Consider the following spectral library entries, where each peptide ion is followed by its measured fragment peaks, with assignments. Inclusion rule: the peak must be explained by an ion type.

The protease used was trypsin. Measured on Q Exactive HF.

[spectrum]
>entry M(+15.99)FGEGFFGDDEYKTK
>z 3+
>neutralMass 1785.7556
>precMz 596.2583
# m/z интенсивность отнесение
120.081 1.00 immonium F
129.103 0.25 y1-H2O
130.087 0.06 y1-NH3
136.076 0.07 immonium Y
147.113 0.06 y1
177.103 0.07 int FG-CO
187.071 0.06 int GE
205.098 0.04 int FG
244.093 0.04 int GEG
245.074 0.03 int DE
248.160 0.08 y2
267.117 0.13 a2
292.166 0.06 int YK
295.108 0.05 b2
376.256 0.06 y3
417.127 0.03 int GDDE
474.199 0.04 b5-CH4SO
539.320 0.08 y4
621.267 0.10 b6-CH4SO
668.360 0.04 y5
955.432 0.11 y8
Confidence in the match: 99%

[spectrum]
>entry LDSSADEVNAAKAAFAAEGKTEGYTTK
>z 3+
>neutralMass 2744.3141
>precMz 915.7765
# m/z интенсивность отнесение
120.081 0.33 immonium F
129.102 1.00 y1-H2O
130.086 0.14 y1-NH3
136.076 0.21 immonium Y
147.113 0.18 y1
186.088 0.20 int NA
186.123 0.14 int GK
201.123 0.58 a2
229.118 0.85 b2
245.077 0.31 int DE
248.160 0.26 y2
257.124 0.22 int NAA
274.104 0.20 int SAD
285.157 0.21 int VNA
298.140 0.25 b3-H2O
316.152 0.26 b3
349.209 0.26 y3
361.136 0.24 int DSSA
569.294 0.27 y5
589.244 0.14 b6
698.335 0.25 y6
799.381 0.52 y7
984.512 0.45 y9
1113.538 0.24 y10
1184.569 0.33 y11
1255.618 0.21 y12
1473.720 0.20 y14
1544.740 0.18 y15
1545.755 0.21 y15 M+1
Confidence in the match: 99%